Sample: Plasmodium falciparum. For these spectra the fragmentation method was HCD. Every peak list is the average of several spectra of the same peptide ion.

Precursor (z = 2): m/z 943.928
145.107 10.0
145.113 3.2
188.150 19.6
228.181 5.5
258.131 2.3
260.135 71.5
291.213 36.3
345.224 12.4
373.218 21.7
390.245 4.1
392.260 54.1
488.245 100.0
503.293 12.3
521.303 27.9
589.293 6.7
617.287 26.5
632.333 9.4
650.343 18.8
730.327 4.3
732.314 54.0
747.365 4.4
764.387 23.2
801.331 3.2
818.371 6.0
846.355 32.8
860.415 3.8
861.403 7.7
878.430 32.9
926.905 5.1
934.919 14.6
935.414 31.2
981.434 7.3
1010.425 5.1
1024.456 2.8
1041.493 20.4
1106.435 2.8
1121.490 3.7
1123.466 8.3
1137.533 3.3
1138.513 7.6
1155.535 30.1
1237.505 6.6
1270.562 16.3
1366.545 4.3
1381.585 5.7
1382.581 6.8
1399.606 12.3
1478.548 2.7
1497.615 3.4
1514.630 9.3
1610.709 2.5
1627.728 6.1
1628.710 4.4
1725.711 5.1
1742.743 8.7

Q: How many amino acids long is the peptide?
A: 13 amino acid residues.

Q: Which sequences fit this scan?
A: [+144.1021]-DIDEDNYNNEETK[+144.1021] [confident, 99%]

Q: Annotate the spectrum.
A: 145.107 = tag ion | 260.135 = b1+ | 291.213 = y1+ | 345.224 = a2+ | 373.218 = b2+ | 392.260 = y2+ | 488.245 = b3+ | 503.293 = y3-H2O+ | 521.303 = y3+ | 589.293 = a4+ | 617.287 = b4+ | 632.333 = y4-H2O+ | 650.343 = y4+ | 732.314 = b5+ | 747.365 = y5-NH3+ | 764.387 = y5+ | 818.371 = a6+ | 846.355 = b6+ | 860.415 = y6-H2O+ | 861.403 = y6-NH3+ | 878.430 = y6+ | 934.919 = p-H2O++ | 935.414 = p-NH3++ | 1041.493 = y7+ | 1106.435 = b8-NH3+ | 1123.466 = b8+ | 1137.533 = y8-H2O+ | 1138.513 = y8-NH3+ | 1155.535 = y8+ | 1237.505 = b9+ | 1270.562 = y9+ | 1366.545 = b10+ | 1381.585 = y10-H2O+ | 1382.581 = y10-NH3+ | 1399.606 = y10+ | 1478.548 = b11-NH3+ | 1497.615 = y11-NH3+ | 1514.630 = y11+